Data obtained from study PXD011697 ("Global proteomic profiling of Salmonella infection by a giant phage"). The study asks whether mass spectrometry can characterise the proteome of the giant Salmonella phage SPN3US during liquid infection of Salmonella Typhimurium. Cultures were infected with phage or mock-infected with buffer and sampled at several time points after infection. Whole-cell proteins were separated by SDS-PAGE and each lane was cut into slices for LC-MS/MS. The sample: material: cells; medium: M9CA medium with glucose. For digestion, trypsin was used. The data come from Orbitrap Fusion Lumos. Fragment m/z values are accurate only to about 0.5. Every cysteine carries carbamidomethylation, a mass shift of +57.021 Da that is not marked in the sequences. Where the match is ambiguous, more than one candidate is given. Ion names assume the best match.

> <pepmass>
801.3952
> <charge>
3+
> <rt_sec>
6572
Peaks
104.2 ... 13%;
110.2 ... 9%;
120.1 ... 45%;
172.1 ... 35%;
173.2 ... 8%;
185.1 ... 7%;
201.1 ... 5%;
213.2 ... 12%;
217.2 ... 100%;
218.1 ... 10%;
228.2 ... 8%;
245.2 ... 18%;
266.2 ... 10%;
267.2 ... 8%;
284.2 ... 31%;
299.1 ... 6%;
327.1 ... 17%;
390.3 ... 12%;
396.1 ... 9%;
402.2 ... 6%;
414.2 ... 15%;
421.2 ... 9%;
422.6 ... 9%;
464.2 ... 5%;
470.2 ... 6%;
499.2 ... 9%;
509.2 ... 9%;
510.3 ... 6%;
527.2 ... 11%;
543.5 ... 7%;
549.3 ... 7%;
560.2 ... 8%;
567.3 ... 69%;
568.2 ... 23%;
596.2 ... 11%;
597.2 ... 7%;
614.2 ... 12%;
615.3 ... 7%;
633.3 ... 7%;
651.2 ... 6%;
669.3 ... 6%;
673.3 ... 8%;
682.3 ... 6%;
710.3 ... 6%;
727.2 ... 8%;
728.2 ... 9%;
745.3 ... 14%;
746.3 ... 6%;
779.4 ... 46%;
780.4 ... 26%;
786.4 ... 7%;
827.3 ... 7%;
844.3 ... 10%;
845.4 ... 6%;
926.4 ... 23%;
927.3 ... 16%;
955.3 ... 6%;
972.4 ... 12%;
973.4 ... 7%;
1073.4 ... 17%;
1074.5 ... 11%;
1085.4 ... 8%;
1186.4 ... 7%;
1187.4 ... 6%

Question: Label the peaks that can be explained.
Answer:
mz,ion
284.2,y_2
470.2,y_3
567.3,y_4
682.3,y_5
779.4,y_6
390.3,y_6^2
926.4,y_7
1073.4,y_8
1186.4,y_9
245.2,b_2
266.2,y_2-H2O
549.3,y_4-H2O
972.4,b_9-NH3
217.2,a_2
110.2,immonium H
120.1,immonium F
568.2,y_4+i
780.4,y_6+i
927.3,y_7+i
973.4,b_9-NH3+i
1074.5,y_8+i
1187.4,y_9+i

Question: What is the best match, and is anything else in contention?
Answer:
1. MIPDNSLSMVQLFFPDPWHK, 99%

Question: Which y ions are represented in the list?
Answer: y2, y3, y4, y5, y6, y7, y8 and y9.

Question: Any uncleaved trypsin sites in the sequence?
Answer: None.

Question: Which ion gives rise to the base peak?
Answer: That peak, m/z 217.2, is a_2: the first 2 residues (MI), charge 1+, minus CO.

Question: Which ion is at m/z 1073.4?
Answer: m/z 1073.4 = y_8; the last 8 residues (FFPDPWHK), charge 1+.